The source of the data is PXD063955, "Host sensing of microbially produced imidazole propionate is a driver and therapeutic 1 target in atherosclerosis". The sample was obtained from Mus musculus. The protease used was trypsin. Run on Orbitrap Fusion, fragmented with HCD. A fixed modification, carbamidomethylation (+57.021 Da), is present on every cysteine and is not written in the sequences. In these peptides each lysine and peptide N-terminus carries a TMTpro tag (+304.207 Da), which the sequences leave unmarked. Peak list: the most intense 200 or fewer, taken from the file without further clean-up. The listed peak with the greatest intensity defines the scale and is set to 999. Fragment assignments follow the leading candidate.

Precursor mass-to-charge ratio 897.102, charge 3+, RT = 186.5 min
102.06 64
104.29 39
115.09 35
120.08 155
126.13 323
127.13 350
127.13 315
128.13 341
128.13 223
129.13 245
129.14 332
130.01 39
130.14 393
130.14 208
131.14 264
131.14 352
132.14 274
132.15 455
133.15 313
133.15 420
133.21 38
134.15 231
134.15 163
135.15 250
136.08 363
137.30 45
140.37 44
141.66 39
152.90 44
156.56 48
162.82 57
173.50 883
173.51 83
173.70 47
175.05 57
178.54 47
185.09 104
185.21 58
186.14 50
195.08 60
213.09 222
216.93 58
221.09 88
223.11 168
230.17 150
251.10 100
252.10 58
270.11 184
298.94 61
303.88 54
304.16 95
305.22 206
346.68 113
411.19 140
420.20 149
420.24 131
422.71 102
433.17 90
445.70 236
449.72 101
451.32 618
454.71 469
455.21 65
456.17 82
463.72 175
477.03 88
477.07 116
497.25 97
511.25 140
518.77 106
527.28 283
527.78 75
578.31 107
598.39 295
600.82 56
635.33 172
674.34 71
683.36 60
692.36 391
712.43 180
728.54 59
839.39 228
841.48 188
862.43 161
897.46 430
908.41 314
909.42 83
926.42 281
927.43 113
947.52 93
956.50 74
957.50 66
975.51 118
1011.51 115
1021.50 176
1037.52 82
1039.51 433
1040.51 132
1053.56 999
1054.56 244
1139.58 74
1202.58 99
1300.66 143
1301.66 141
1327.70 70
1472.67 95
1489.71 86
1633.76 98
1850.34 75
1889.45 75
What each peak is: y1 +K = 451.32, y2 +F = 598.39, y3 +N = 712.43, y4 +E = 841.48, y5 +D = 956.50, y6 +P = 1053.56, y6++ = 527.28, y7++ +F = 600.82, b1 +D = 420.24, b3 +GT = 578.31, b4 +G = 635.33, b5 +G = 692.36, b6 +M[Oxidation] = 839.39, b7 +S = 926.42, b8 +I = 1039.51, b9 +Y = 1202.58, y6-NH3++ = 518.77, b5-H2O = 674.34, b7-CH4SO = 862.43, b7-H2O = 908.41, b8-CH4SO = 975.51, b8-H2O = 1021.50, a8 = 1011.51, int PD-CO = 185.09, int PD = 213.09, int YG = 221.09, int PDEN = 456.17, Imm-E = 102.06, Imm-F = 120.08, Imm-Y = 136.08, intact tag = 305.22, reporter = 126.13, reporter = 127.13, reporter = 127.13, reporter = 128.13, reporter = 128.13, reporter = 129.13, reporter = 129.14, reporter = 130.14, reporter = 130.14, reporter = 131.14, reporter = 131.14, reporter = 132.14, reporter = 132.15, reporter = 133.15, reporter = 133.15, reporter = 134.15, reporter = 134.15, reporter = 135.15, y6++ isotope = 527.78, b7-H2O isotope = 909.42, b7 isotope = 927.43, y5 isotope = 957.50, b8 isotope = 1040.51, y6 isotope = 1054.56
Proposed sequence: DGTGGM[Oxidation]SIYGETFPDENFK
Confidence in the match: 0.99
Mods: oxidation on M6
Molecular formula: C106[13C]14H179N23[15N]4O40S
Share of listed intensity explained: 67%
Bonds covered: 15 of 18
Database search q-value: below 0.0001
Measured neutral mass: 2688.284 Da